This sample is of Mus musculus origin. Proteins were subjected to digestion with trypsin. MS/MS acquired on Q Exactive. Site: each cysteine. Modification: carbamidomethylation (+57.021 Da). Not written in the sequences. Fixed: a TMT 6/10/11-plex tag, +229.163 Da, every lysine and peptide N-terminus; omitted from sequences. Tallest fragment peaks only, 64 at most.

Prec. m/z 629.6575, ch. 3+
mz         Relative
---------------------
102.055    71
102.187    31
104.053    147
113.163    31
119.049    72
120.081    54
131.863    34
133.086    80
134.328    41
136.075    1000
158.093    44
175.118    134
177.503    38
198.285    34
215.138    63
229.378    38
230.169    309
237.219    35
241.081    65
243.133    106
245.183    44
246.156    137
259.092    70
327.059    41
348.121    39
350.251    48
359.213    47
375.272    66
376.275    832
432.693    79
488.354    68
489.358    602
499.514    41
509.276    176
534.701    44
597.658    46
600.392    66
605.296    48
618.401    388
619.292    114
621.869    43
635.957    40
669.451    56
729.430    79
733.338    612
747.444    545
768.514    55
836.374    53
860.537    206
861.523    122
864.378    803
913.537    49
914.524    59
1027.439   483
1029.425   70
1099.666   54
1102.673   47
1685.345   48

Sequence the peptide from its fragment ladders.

The neutral mass is 1885.951 Da for the 3+ precursor at m/z 629.6575.

Stepping through the y ions from the C-terminus, beginning from water plus a proton (19.018):
y1 376.275: +357.257 = K(+229.16)
y2 489.358: +113.083 = L/I
y3 618.401: +129.043 = E
y4 747.444: +129.043 = E
Subtract the last y ion from the whole peptide (MH+): 1139.51 = an unread stretch

b ladder from the N-terminus, baseline proton = 1.007:
b1 359.213: +358.206 = E with the terminal +229.16
b3 619.292: +260.079 = a gap that could be E + M
b4 733.338: +114.046 = N
b5 864.378: +131.040 = M
b6 1027.439: +163.061 = Y

Joining the ladders at b 1027.439 and y 747.444: 113.08 = L/I

The steps fix E{260.079}NMYLEELK, where a mass stands for residues that they leave open. Any L could be I.

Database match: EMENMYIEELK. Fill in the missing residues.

ME weighs 260.083, for the gap of 260.079.
Total: 1885.957 Da calculated, 1885.951 Da from the precursor.

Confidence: almost certain
Ion assignments: imm(Y) at 136.08, y1+ at 376.28, b5+ at 864.38, b4+ at 733.34, y2+ at 489.36, y4+ at 747.44, b6+ at 1027.44, y3+ at 618.40, tag ion at 230.17, imm(M) at 104.05, b3+ at 619.29, int IE at 243.13, y4-H2O+ at 729.43, imm(E) at 102.06, int EE at 259.09, y3-H2O+ at 600.39, int EE-H2O at 241.08, int IE-CO at 215.14, b1+ at 359.21, y2++ at 245.18